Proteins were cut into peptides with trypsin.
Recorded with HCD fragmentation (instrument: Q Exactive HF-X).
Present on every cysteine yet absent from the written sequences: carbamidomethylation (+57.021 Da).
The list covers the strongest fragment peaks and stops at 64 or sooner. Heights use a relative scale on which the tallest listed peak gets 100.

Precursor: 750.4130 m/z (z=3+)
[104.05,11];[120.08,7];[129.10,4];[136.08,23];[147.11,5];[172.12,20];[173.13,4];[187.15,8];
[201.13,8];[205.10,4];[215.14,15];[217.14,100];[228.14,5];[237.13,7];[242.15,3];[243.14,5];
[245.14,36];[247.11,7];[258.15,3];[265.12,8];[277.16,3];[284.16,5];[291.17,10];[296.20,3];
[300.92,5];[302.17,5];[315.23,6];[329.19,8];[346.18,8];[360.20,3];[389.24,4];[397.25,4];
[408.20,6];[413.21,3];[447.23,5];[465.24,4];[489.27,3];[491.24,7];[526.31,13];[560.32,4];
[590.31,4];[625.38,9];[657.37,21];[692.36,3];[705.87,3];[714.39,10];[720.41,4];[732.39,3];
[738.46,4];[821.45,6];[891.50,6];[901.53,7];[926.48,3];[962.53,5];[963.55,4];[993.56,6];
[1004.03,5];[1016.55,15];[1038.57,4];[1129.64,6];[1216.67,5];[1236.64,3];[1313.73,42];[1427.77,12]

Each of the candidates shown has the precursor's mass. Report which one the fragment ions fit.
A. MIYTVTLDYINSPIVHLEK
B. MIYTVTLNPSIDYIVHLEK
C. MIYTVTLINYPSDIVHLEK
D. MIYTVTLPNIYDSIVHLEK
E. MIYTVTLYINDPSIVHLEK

Chosen: B (MIYTVTLNPSIDYIVHLEK). Per candidate, the matched b and y ions number 10 for A, 16 for B, 10 for C, 11 for D and 10 for E.

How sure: 99%
Ions assigned:
mz,ion
104.05,immonium M
129.10,y1-H2O
136.08,immonium Y
147.11,y1
173.13,internal TV-CO
187.15,internal TL-CO
201.13,internal TV
215.14,internal TL
217.14,a2
228.14,internal LN
237.13,internal YT-CO
243.14,internal LE
245.14,b2
247.11,internal YT-H2O
258.15,y2-H2O
265.12,internal YT
277.16,internal IY
284.16,internal TVT-H2O
302.17,internal TVT
329.19,internal TLN
389.24,y3
408.20,b3
413.21,internal PSID
465.24,internal YTVT
491.24,b4-H2O
526.31,y4
590.31,b5-H2O
625.38,y5
657.37,y11²⁺
705.87,y12-NH3²⁺
714.39,y12²⁺
738.46,y6
821.45,y14²⁺
901.53,y7
1016.55,y8
1129.64,y9
1216.67,y10
1313.73,y11
1427.77,y12